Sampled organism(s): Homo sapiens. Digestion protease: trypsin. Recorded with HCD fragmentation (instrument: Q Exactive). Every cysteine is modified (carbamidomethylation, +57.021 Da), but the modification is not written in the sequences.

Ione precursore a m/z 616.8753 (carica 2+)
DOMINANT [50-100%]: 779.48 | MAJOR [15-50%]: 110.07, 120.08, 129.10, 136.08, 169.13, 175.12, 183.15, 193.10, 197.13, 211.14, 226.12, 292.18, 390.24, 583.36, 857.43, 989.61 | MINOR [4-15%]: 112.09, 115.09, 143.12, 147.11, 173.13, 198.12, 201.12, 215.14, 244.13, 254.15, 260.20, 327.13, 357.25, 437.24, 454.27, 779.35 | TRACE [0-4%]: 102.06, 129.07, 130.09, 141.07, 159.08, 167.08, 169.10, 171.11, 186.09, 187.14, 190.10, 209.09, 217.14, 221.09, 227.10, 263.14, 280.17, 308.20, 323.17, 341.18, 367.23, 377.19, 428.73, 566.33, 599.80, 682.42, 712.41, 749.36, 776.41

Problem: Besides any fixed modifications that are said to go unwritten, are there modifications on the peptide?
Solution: No.

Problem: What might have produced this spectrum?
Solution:
1. DKPLPVPPTLR [0.99]

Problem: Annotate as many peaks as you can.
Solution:
- 175.12: y(1)
- 583.36: y(5)
- 292.18: y(5)++
- 682.42: y(6)
- 779.48: y(7)
- 390.24: y(7)++
- 989.61: y(9)
- 244.13: b(2)
- 341.18: b(3)
- 454.27: b(4)
- 566.33: y(5)-NH3
- 226.12: b(2)-H2O
- 227.10: b(2)-NH3
- 323.17: b(3)-H2O
- 437.24: b(4)-NH3
- 169.13: int PV-CO
- 183.15: int PL-CO
- 187.14: int TL-CO
- 197.13: int PV
- 211.14: int PL
- 215.14: int TL
- 308.20: int PLP
- 112.09: immonium R-NH3

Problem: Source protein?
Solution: E3 ubiquitin-protein ligase CBL (CBL, P22681), residues 530 to 540.

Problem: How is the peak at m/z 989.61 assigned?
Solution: m/z 989.61 = y(9); the last 9 residues (PLPVPPTLR), charge 1+.

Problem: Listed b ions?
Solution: b2, b3 and b4.